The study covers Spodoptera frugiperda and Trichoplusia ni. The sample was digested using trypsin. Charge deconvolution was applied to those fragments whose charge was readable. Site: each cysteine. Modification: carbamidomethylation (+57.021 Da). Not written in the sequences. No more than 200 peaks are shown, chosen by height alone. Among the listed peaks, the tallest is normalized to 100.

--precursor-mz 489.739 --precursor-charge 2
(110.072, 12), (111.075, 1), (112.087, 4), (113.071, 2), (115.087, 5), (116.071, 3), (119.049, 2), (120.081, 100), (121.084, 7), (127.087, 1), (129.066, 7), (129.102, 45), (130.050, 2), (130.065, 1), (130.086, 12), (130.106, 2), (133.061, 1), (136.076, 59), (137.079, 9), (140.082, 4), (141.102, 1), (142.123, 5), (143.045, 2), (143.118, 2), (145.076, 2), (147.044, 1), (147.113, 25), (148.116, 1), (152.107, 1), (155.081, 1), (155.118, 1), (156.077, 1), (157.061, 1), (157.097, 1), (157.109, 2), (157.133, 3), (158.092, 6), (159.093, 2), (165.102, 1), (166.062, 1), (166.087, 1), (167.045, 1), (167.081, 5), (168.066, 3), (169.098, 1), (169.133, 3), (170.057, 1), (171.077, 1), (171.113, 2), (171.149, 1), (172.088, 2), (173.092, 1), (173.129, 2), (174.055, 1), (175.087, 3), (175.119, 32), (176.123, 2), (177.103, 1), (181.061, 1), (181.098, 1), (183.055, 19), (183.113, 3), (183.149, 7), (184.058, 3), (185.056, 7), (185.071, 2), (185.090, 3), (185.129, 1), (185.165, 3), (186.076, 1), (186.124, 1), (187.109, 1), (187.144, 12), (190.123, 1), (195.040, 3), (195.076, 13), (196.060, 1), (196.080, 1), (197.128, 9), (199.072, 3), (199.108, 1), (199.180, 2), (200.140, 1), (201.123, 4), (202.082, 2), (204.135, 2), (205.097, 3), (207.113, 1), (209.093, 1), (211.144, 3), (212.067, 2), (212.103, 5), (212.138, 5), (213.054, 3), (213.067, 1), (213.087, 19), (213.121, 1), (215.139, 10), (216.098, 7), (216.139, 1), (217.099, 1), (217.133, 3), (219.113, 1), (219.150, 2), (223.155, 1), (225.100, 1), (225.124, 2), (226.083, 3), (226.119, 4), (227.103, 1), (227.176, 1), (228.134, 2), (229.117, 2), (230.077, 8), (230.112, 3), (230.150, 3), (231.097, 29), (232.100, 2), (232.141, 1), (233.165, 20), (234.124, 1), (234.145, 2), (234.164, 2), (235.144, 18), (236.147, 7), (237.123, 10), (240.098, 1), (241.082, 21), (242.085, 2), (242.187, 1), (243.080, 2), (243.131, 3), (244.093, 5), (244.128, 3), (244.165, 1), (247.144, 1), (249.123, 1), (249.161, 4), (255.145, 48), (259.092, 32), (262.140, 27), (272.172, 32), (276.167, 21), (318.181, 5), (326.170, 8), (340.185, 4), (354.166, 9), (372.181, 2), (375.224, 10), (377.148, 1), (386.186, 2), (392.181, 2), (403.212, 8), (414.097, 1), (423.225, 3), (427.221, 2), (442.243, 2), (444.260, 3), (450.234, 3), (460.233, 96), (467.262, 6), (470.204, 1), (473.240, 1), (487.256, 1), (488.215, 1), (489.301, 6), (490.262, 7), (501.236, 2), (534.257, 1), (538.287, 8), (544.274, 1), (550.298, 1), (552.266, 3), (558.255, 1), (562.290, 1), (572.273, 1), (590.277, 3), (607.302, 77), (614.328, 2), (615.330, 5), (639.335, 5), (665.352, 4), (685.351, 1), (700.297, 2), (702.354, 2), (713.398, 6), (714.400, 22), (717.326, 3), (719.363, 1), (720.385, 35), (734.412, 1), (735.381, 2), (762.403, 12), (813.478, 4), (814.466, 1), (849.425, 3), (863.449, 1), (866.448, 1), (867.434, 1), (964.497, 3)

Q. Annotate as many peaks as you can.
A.
| m/z | ion |
|---|---|
| 175.119 | y1 |
| 272.172 | y2 |
| 403.212 | y3 |
| 460.233 | y4 |
| 607.302 | y5 |
| 720.385 | y6 |
| 849.425 | y7 |
| 259.092 | b2 |
| 372.181 | b3 |
| 157.109 | y1-H2O |
| 158.092 | y1-NH3 |
| 255.145 | y2-NH3 |
| 386.186 | y3-NH3 |
| 590.277 | y5-NH3 |
| 241.082 | b2-H2O |
| 354.166 | b3-H2O |
| 501.236 | b4-H2O |
| 558.255 | b5-H2O |
| 231.097 | a2 |
| 177.103 | int. FG-CO |
| 205.097 | int. FG |
| 215.139 | int. EL-CO |
| 225.124 | int. EL-H2O |
| 243.131 | int. EL |
| 318.181 | int. LFG |
| 112.087 | R-NH3 immonium |
| 120.081 | F immonium |
| 121.084 | F immonium isotope |
| 176.123 | y1 isotope |
| 232.100 | a2 isotope |
| 242.085 | b2-H2O isotope |

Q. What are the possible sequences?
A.
  EELFGMPR: 99%

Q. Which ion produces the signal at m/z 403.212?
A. The signal at m/z 403.212 corresponds to y3, namely the last 3 residues (MPR), charge 1+.

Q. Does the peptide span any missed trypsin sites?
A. Missed sites: 0.

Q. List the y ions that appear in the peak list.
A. y1, y2, y3, y4, y5, y6 and y7.

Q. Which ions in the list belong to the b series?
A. b2 and b3.